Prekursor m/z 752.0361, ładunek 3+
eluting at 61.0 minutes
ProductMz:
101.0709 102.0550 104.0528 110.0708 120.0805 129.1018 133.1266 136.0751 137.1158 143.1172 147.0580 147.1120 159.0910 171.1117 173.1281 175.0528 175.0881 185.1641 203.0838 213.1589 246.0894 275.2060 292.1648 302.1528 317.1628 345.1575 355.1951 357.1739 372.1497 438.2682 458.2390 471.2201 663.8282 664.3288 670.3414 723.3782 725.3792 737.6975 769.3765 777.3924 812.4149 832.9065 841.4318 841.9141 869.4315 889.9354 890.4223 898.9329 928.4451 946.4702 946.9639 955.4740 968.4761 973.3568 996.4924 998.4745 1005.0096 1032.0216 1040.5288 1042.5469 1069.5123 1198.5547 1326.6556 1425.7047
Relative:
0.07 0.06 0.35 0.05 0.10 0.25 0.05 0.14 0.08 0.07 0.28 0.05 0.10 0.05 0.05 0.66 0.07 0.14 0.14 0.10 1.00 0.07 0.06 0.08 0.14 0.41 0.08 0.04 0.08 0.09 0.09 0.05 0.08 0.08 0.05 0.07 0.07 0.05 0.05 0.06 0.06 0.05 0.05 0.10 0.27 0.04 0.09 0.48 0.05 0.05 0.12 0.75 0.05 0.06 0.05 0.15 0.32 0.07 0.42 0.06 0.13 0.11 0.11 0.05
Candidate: [+43.0058]-MAVLNEQVKEAEGSSAEYKK
Assignment confidence: 99%
Modifications: carbamylation on the N-terminus | Cleavages seen: 17 of 19 | Protein's organism: Homo sapiens | Observed mass: 2253.086 Da | Residues the ladder does not order: S15-E17
Assigned peaks:
mz,ion
101.0709,imm(Q)
102.0550,imm(E)
104.0528,imm(M)
129.1018,y1-H2O
136.0751,imm(Y)
143.1172,int(AV-CO)
147.0580,a1
147.1120,y1
171.1117,int(AV)
175.0528,b1
185.1641,int(VL-CO)
213.1589,int(VL)
246.0894,b2
275.2060,y2
292.1648,int(YK)
317.1628,a3
345.1575,b3
357.1739,int(LNE)
372.1497,int(NEQ)
438.2682,y3
458.2390,b4
471.2201,int(NEQV)
663.8282,y12++
664.3288,y12++ isotope
670.3414,y18+++
725.3792,y6
777.3924,y14++
812.4149,y7
832.9065,y15-H2O++
841.9141,y15++
869.4315,y8
889.9354,y16-H2O++
890.4223,y16-NH3++
898.9329,y16++
928.4451,b8
946.4702,y17-H2O++
946.9639,y17-NH3++
955.4740,y17++
996.4924,y18-NH3++
998.4745,y9
1005.0096,y18++
1032.0216,y19-NH3++
1040.5288,y19++
1069.5123,y10
1198.5547,y11
1326.6556,y12
1425.7047,y13

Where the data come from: Sample organism: Homo sapiens. The sample: extract: whole proteome; method: triplex SILAC (light/medium/heavy), basic reversed-phase fractionation, Q Exactive; silac mix: light lenalidomide 1 uM, medium lenalidomide 10 uM, heavy DMSO; fraction: 20. Enzymatic digestion was performed using trypsin. Which fragmentation method? HCD.